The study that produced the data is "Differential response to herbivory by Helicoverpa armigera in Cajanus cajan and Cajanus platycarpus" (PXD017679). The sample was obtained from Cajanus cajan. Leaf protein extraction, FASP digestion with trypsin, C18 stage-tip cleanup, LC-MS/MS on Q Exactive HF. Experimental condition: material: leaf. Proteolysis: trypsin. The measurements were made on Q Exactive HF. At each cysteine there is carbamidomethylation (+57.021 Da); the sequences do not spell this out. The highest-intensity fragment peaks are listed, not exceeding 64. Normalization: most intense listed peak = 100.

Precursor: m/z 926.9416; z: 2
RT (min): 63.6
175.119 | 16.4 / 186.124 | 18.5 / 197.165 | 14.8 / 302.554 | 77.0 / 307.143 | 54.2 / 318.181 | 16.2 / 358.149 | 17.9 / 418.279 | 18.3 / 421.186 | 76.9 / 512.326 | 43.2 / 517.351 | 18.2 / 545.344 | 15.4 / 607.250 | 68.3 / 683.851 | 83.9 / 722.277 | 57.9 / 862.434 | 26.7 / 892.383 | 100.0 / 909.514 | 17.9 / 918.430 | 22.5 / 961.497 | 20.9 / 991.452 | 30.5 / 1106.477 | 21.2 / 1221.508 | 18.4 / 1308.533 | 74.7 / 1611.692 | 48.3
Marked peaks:
y2: 307.14
internal-IGF: 318.18
y3: 421.19
a5: 517.35
b5: 545.34
y5: 607.25
y6: 722.28
b8: 862.43
y8: 892.38
precursor-NH3²⁺: 918.43
b9: 961.50
y9: 991.45
y10: 1106.48
y11: 1221.51
y12: 1308.53
y15: 1611.69
Call: KIGFVSDDVGLDADNCK (99%)
Mods: only the fixed ones
Chemical formula: C78H125N21O29S
Precursor error: +0.7 ppm
Source protein: methionine adenosyltransferase (KK1_004004, A0A151SSC6)
Protein positions: 76-92
Species: Cajanus cajan
Measured neutral mass: 1851.869 Da